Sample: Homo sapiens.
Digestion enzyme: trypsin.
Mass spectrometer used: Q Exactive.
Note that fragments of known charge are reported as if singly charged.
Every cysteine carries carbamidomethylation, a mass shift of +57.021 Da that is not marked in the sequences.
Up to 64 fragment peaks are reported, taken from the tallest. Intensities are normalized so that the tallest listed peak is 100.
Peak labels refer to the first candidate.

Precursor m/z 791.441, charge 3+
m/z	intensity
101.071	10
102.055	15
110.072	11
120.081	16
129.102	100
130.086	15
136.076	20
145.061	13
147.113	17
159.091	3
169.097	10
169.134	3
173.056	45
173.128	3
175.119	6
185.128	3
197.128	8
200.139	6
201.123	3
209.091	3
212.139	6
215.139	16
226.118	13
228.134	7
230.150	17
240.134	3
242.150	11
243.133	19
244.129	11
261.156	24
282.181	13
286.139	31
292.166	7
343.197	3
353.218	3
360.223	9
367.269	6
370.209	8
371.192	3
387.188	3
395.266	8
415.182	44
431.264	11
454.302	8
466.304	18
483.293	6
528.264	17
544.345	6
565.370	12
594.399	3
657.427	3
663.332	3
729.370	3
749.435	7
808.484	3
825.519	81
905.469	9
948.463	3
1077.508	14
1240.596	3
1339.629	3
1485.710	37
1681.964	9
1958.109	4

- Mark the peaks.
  {"147.11": "y1", "261.16": "y2", "360.22": "y3", "431.26": "y4", "544.35": "y5", "657.43": "y6", "825.52": "y8", "1681.96": "y15", "1958.11": "y17", "173.06": "b1", "286.14": "b2", "415.18": "b3", "528.26": "b4", "948.46": "b7", "1077.51": "b8", "129.10": "y1-H2O", "130.09": "y1-NH3", "244.13": "y2-NH3", "343.20": "y3-NH3", "808.48": "y8-NH3", "145.06": "a1", "387.19": "a3", "169.10": "internal PA", "185.13": "internal AL", "212.14": "internal TK-H2O", "215.14": "internal LE-CO", "230.15": "internal TK", "242.15": "internal LQ", "243.13": "internal LE", "282.18": "internal PAL", "292.17": "internal YK", "371.19": "internal ELQ", "395.27": "internal PALL", "466.30": "internal PALLA", "565.37": "internal PALLAV", "101.07": "imm Q", "102.06": "imm E", "136.08": "imm Y"}

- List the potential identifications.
  [Carbamyl]-ELELYKEELQTKPALLAVNK (0.90)

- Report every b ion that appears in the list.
  b1, b2, b3, b4, b7 and b8.

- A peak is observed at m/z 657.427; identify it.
  You are looking at y6 at m/z 657.427, which corresponds to the last 6 residues (LLAVNK), charge 1+.

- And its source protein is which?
  GTP-binding protein 10 (GTPBP10, A4D1E9), residues 260 to 279.

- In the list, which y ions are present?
  y1, y2, y3, y4, y5, y6, y8, y15 and y17.